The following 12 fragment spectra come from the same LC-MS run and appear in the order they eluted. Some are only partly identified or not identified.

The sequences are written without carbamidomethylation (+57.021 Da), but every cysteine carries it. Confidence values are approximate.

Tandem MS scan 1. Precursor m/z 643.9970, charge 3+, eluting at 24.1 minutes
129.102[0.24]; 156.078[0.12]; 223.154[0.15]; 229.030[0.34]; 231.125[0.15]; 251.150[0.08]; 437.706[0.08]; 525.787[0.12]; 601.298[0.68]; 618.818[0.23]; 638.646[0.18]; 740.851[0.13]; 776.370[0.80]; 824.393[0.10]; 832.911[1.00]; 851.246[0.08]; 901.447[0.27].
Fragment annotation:
525.787 → y8++
618.818 → y10++ +AD
740.851 → y12++ +ED
776.370 → y13++ +A
832.911 → y14++ +I
901.447 → y15++ +H
601.298 → y15+++
824.393 → y14-NH3++
223.154 → int HI-CO
251.150 → int HI
Interpretation: KHIAEDADRKYEEVAR
Confidence: strong, 90%
Formula: C82H132N26O28; Calculated monoisotopic mass: 1928.9704 Da; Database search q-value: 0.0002; Order not fixed by the main ion series: E5-D6, A7-D8, R9-R16

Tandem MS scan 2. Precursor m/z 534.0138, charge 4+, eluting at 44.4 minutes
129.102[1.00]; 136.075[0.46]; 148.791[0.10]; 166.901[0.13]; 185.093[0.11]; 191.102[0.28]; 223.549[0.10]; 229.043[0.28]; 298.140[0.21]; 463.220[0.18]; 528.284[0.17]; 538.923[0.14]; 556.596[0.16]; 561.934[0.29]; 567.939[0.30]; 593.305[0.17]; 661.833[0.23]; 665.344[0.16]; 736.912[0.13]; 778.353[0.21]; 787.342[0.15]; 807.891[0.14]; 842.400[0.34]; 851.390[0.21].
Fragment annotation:
191.102 → y2 +TA
593.305 → b10++
661.833 → b11++ +H
807.891 → b13++ +YE
538.923 → b13+++
851.390 → b14++ +S
567.939 → b14+++
842.400 → b14-H2O++
136.075 → Imm-Y
Interpretation: KLVDYDSARHHYESLQTA
Confidence: strong, 90%
Formula: C93H141N27O31; Calculated monoisotopic mass: 2132.0287 Da; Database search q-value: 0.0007; Order not fixed by the main ion series: K1-H10, Y12-E13, L15-Q16, T17-A18

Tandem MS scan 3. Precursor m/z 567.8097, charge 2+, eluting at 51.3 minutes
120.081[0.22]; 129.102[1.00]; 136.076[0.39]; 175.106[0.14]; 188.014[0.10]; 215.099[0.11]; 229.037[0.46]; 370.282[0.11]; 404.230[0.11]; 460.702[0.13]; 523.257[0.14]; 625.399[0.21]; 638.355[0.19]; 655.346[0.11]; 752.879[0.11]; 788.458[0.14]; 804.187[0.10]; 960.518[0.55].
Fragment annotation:
175.106 → y2 +VG
625.399 → b7
788.458 → b8 +Y
960.518 → b10 +GD
136.076 → Imm-Y
Interpretation: KVAVVAGYGDVG
Confidence: strong, 90%
Formula: C51H83N13O16; Calculated monoisotopic mass: 1133.6081 Da; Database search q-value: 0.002; Order not fixed by the main ion series: K1-G7, G9-D10, V11-G12

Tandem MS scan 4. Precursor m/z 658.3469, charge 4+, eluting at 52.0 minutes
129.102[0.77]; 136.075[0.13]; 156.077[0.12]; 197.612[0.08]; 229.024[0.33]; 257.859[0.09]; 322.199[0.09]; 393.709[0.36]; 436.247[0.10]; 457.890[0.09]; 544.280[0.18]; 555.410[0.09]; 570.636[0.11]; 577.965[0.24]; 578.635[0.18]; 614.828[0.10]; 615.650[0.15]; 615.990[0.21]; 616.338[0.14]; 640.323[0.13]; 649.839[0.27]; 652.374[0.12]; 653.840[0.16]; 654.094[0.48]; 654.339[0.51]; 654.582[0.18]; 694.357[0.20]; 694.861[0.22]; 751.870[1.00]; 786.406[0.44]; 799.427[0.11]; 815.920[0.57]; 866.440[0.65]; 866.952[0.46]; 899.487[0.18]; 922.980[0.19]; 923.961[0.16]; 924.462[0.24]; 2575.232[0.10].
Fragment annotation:
694.357 → y12++
751.870 → y13++ +D
815.920 → y14++ +K
544.280 → y14+++
866.440 → y15++ +T
577.965 → y15+++
922.980 → y16++ +L
615.650 → y16+++
786.406 → b7
393.709 → b7++
899.487 → b8 +L
653.840 → precursor-H2O++++
654.094 → precursor-NH3++++
615.990 → y16+++ isotope
654.339 → precursor-NH3++++ isotope
694.861 → y12++ isotope
Interpretation: KRETGVDLTKDNMALQRVREAAE
Confidence: weak, 60%
Alternative assignments: another sequence or form [weak, 40%]

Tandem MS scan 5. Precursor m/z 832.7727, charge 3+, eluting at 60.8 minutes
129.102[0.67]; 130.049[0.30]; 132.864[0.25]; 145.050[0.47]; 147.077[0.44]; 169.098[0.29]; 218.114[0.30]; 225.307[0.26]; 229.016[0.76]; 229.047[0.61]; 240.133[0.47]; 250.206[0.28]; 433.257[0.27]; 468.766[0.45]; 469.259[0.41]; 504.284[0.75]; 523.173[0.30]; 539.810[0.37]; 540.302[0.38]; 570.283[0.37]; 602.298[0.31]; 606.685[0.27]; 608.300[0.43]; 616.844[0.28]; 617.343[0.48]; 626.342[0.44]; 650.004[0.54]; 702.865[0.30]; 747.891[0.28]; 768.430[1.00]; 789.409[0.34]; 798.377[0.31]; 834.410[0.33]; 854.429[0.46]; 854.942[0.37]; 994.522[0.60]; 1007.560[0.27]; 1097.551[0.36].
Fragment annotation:
147.077 → y1 +Q
218.114 → y2 +A
768.430 → b10
468.766 → b12++ +PA
1007.560 → b13 +A
504.284 → b13++
539.810 → b14++ +A
130.049 → y1-NH3
616.844 → b16-H2O++
240.133 → int AAP
Interpretation: KAAAAAAAAAPAAAATAPTTAATTAATAAQ
Confidence: weak, 60%
Alternative assignments: another sequence or form [weak, 40%]

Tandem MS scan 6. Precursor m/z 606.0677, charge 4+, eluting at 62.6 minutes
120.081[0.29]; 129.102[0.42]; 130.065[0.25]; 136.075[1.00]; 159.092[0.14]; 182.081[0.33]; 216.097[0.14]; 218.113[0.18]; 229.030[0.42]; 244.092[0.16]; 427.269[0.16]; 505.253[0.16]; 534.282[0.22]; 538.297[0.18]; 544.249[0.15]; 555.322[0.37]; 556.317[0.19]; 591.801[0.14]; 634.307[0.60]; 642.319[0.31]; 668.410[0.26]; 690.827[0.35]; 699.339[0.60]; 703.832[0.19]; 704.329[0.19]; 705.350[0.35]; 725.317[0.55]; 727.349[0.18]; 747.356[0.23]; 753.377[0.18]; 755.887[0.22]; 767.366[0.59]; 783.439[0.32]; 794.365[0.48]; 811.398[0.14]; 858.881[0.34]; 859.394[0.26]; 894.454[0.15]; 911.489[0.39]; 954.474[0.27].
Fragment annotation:
218.113 → y2 +AQ
727.349 → y6
954.474 → y8 +NL
534.282 → y9++ +L
591.801 → y10++ +D
642.319 → y11++ +T
699.339 → y12++ +N
755.887 → y13++ +I
427.269 → b4
555.322 → b5 +Q
668.410 → b6 +I
783.439 → b7 +D
911.489 → b8 +Q
690.827 → y12-NH3++
811.398 → y14-NH3++
538.297 → b5-NH3
894.454 → b8-NH3
Interpretation: KANLQIDQINTDLNLERSHAQ
Confidence: very strong, 99%
Formula: C101H169N33O36; Calculated monoisotopic mass: 2420.2408 Da; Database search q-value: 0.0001; Order not fixed by the main ion series: K1-L4, N14-L15, E16-H19, A20-Q21

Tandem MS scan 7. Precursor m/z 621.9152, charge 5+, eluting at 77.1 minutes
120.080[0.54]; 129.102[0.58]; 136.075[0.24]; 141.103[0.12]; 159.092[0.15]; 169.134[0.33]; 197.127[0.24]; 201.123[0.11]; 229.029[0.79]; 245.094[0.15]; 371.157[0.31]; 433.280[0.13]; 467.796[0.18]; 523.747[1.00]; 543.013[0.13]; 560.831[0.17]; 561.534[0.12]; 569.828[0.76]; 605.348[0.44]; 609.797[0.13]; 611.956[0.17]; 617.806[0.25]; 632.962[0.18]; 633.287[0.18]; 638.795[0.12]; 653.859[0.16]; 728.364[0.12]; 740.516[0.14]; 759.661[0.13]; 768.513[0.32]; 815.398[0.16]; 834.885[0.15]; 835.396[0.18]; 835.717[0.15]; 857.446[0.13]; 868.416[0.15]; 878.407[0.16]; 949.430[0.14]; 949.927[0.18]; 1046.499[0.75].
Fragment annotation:
868.416 → y7
609.797 → y10++ +VNH
834.885 → y14++
632.962 → y16+++ +PM
768.513 → b7
433.280 → b8++ +P
569.828 → b11++ +SAD
605.348 → b12++ +A
201.123 → y2-H2O
467.796 → b9-H2O++
560.831 → b11-H2O++
740.516 → a7
371.157 → int PSAD
120.080 → Imm-F
136.075 → Imm-Y
Interpretation: KRVIISAPSADAPMFVM[Oxidation]GVNHEKYDNSL
Confidence: moderate, 75%
Alternative assignments: KRVIISAPSADAPM[Oxidation]FVMGVNHEKYDNSL [very weak, 10%]

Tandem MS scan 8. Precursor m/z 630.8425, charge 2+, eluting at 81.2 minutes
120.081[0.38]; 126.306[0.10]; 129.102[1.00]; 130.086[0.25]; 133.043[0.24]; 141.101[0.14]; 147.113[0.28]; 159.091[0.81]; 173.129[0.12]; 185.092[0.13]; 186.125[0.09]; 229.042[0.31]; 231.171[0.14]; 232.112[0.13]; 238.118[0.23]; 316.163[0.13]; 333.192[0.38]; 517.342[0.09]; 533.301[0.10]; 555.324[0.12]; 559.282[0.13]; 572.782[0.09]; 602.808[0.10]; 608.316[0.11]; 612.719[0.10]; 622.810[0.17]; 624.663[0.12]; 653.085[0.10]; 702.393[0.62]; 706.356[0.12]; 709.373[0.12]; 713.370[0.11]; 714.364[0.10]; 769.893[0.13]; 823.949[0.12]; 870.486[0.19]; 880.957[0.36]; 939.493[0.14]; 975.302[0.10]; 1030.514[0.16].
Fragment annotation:
231.171 → y2 +VL
559.282 → y5 +PAC
706.356 → y6 +F
555.324 → b5
702.393 → b6 +F
870.486 → b8 +PA
1030.514 → b9 +C
316.163 → int FPA
120.081 → Imm-F
133.043 → Imm-C(cam)
Interpretation: KNQALFPACVL
Confidence: strong, 90%
Formula: C57H93N15O15S; Calculated monoisotopic mass: 1259.6696 Da; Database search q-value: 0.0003; Order not fixed by the main ion series: K1-L5, P7-A8, V10-L11

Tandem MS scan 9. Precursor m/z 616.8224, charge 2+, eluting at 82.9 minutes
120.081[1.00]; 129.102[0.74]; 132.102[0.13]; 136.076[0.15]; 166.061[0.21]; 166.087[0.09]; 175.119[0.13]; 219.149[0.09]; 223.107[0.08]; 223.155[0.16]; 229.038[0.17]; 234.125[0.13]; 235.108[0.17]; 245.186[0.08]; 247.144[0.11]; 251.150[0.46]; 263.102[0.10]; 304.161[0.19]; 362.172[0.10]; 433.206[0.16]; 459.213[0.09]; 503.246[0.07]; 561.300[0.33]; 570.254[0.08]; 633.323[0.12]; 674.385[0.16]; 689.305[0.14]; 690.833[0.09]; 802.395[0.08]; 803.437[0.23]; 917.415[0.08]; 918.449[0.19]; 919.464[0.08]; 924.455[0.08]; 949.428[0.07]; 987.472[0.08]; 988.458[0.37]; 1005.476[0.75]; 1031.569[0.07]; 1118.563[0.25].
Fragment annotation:
132.102 → y1 +I
245.186 → y2 +L
689.305 → b6
802.395 → b7 +L
917.415 → b8 +D
459.213 → b8++
988.458 → b9 +A
924.455 → b9-CH4SO
Interpretation: KCGPM[Oxidation]VLDALI
Confidence: strong, 90%
Formula: C53H93N13O16S2; Calculated monoisotopic mass: 1231.6305 Da; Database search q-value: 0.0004; Order not fixed by the main ion series: K1-V6

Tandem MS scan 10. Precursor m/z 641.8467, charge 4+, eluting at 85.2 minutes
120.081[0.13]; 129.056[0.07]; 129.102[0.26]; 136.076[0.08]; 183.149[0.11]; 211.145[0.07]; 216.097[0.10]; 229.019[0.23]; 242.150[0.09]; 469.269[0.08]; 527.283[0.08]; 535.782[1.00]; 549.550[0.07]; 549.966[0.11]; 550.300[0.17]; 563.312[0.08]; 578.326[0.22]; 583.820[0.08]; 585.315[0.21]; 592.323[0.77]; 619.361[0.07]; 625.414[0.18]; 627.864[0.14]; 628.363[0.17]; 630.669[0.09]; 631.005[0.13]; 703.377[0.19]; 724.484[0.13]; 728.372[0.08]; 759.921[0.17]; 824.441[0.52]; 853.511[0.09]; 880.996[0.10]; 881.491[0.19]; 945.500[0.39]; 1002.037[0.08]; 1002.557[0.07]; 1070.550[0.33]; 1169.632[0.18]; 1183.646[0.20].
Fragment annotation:
703.377 → b12++
759.921 → b13++ +L
824.441 → b14++ +E
549.966 → b14+++
880.996 → b15++ +I
945.500 → b16++ +E
630.669 → b16+++
1002.037 → b17++ +L
550.300 → b14+++ isotope
631.005 → b16+++ isotope
881.491 → b15++ isotope
Interpretation: KEVTQLRHGVQELEIELQSQLS
Confidence: strong, 90%
Formula: C110H186N32O38; Calculated monoisotopic mass: 2563.3606 Da; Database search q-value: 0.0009; Order not fixed by the main ion series: K1-E12, Q18-S22

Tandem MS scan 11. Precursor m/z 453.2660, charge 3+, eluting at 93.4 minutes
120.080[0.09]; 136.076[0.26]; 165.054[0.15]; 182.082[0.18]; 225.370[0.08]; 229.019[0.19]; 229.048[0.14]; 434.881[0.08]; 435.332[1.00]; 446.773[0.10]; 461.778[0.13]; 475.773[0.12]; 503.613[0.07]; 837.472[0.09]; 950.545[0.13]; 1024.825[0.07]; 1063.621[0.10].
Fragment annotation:
182.082 → y1 +Y
837.472 → b6
950.545 → b7 +I
475.773 → b7++
1063.621 → b8 +L
120.080 → Imm-F
136.076 → Imm-Y
Interpretation: KRLFEYILLY
Confidence: strong, 90%
Formula: C68H104N14O15; Calculated monoisotopic mass: 1356.7806 Da; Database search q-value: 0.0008; Order not fixed by the main ion series: K1-Y6

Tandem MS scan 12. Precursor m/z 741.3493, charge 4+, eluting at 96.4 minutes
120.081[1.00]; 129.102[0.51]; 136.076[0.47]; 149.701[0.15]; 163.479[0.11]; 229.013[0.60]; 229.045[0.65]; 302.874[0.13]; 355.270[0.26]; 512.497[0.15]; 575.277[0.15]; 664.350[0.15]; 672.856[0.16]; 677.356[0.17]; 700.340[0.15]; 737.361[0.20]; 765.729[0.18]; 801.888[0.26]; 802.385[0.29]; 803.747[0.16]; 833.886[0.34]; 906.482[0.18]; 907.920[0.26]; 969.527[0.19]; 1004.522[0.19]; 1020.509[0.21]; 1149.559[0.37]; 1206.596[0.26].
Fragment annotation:
833.886 → y15++
355.270 → b3 +KLI
906.482 → b7
1020.509 → b8 +N
1149.559 → b9 +E
575.277 → b9++
802.385 → b13++
801.888 → y15-CH4SO++
120.081 → Imm-F
136.076 → Imm-Y
Interpretation: KLISWYDNEFGYSNRVVDLM[Oxidation]AHMAS
Confidence: weak, 55%
Alternative assignments: KLISWYDNEFGYSNRVVDLMAHM[Oxidation]AS [very weak, 35%]

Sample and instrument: The sample is from Homo sapiens. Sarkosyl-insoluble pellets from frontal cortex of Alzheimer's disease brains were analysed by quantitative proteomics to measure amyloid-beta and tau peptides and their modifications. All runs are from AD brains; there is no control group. The sample: material: frontal cortex; clinical group: Alzheimer's disease. Peptides were generated by digestion with Lys-N. Run on Orbitrap Eclipse, fragmented with HCD.